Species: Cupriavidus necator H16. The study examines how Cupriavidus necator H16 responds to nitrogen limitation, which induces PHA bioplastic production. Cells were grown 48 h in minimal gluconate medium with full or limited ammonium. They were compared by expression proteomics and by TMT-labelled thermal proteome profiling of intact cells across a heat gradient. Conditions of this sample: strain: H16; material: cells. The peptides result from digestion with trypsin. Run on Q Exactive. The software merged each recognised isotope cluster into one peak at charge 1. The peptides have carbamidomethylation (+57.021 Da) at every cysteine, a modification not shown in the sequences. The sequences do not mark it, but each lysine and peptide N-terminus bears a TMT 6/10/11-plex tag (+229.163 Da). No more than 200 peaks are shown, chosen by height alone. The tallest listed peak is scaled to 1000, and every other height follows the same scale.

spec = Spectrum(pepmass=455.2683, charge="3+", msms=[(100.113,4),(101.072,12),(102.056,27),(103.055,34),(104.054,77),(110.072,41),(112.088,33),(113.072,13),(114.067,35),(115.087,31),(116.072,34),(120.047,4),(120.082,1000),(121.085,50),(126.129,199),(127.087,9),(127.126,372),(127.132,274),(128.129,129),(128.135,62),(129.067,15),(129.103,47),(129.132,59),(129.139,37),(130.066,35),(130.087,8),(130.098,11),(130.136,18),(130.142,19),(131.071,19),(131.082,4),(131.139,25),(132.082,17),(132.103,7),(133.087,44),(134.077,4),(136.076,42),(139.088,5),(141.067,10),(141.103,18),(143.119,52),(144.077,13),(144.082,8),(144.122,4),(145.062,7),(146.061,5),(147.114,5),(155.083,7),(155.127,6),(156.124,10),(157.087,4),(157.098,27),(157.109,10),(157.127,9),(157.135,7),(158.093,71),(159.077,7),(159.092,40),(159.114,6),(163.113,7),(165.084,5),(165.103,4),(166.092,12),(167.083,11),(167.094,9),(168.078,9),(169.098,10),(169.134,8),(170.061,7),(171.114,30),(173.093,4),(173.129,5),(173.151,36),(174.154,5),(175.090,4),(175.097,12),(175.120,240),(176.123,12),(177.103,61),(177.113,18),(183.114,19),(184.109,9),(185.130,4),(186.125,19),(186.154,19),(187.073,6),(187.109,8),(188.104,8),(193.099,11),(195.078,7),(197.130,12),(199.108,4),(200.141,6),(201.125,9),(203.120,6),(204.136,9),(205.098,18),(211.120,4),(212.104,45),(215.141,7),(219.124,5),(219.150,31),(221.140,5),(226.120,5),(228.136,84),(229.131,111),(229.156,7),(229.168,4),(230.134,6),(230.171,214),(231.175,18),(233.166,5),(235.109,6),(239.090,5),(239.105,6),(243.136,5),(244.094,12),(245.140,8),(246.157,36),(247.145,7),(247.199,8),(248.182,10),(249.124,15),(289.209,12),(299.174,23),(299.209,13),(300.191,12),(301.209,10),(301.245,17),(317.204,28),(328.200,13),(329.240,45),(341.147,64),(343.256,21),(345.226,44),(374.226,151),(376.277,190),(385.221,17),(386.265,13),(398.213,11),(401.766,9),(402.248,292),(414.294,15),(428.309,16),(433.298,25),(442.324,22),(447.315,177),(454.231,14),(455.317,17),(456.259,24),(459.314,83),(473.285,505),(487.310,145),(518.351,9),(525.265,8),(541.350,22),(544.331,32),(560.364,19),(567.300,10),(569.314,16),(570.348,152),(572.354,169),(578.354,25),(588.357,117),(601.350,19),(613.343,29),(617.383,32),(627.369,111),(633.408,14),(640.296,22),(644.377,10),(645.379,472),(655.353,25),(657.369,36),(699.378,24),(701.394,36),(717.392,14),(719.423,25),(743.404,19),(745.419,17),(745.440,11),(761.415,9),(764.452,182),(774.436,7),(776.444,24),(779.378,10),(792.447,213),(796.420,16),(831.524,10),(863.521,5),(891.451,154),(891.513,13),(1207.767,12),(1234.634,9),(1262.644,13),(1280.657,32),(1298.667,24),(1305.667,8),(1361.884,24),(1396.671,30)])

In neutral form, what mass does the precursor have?
The calculation (m/z − 1.00728) × 3 returns 1362.783 Da.

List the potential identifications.
SGLTGFVAGVAR [0.99]

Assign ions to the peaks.
- 101.072: internal AG-CO
- 112.088: imm(R-NH3)
- 120.082: imm(F)
- 121.085: imm(F) iso1
- 126.129: tag reporter
- 127.126: tag reporter
- 127.132: tag reporter
- 128.129: tag reporter
- 128.135: tag reporter
- 129.067: internal AG
- 129.103: internal GV-CO
- 129.132: tag reporter
- 129.139: tag reporter
- 130.136: tag reporter
- 130.142: tag reporter
- 131.082: internal TG-CO
- 131.139: tag reporter
- 141.067: internal TG-H2O
- 143.119: internal GL-CO
- 144.122: internal GL-CO iso1
- 157.098: internal GV
- 157.109: y1-H2O
- 158.093: y1-NH3
- 159.077: internal TG
- 171.114: internal GL
- 175.120: y1
- 176.123: y1 iso1
- 177.103: internal GF-CO
- 197.130: internal LT-H2O
- 205.098: internal GF
- 215.141: internal LT
- 219.150: internal FV-CO
- 228.136: internal VAG
- 229.131: y2-NH3
- 230.134: y2-NH3 iso1
- 230.171: tag ion
- 231.175: tag ion iso1
- 246.157: y2
- 247.145: internal FV
- 289.209: a1
- 299.174: internal AGVA
- 317.204: b1
- 328.200: y3-NH3
- 345.226: y3
- 374.226: b2
- 385.221: y4-NH3
- 402.248: y4
- 459.314: a3
- 473.285: y5
- 487.310: b3
- 560.364: a4
- 570.348: b4-H2O
- 572.354: y6
- 588.357: b4
- 617.383: a5
- 627.369: b5-H2O
- 645.379: b5
- 719.423: y7
- 764.452: a6
- 774.436: b6-H2O
- 776.444: y8
- 792.447: b6
- 863.521: a7
- 891.513: b7